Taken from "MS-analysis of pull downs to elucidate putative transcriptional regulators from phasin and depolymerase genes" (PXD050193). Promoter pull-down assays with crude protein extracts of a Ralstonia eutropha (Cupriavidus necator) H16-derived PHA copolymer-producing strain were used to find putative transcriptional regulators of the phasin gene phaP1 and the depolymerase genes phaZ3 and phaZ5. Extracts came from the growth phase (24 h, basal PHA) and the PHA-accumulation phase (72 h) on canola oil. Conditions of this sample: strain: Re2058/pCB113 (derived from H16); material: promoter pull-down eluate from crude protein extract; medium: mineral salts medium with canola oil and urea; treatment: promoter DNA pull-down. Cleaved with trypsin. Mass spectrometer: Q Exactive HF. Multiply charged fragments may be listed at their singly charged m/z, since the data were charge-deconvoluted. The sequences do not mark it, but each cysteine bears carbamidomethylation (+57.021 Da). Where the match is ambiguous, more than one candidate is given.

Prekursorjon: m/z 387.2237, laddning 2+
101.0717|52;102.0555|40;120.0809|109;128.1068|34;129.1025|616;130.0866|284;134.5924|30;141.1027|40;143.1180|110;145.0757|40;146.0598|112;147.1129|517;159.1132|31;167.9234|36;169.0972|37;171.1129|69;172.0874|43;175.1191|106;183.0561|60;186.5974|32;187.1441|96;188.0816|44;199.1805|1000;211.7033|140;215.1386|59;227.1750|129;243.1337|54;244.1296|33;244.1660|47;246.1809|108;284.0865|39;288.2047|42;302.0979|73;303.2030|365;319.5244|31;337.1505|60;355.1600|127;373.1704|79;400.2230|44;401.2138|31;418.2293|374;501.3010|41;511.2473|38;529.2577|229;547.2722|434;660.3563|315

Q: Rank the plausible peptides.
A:
1. LLEN[Deamidated]GVK (confidence 99%)

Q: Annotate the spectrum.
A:
102.0555,immonium E
129.1025,y1-H2O
130.0866,y1-NH3
147.1129,y1
199.1805,a2
215.1386,internal LE-CO
227.1750,b2
243.1337,internal LE
246.1809,y2
284.0865,internal EN[Deamidated]G-H2O
302.0979,internal EN[Deamidated]G
303.2030,y3
418.2293,y4
529.2577,y5-H2O
547.2722,y5
660.3563,y6

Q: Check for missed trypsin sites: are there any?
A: No missed cleavages.

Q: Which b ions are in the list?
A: b2.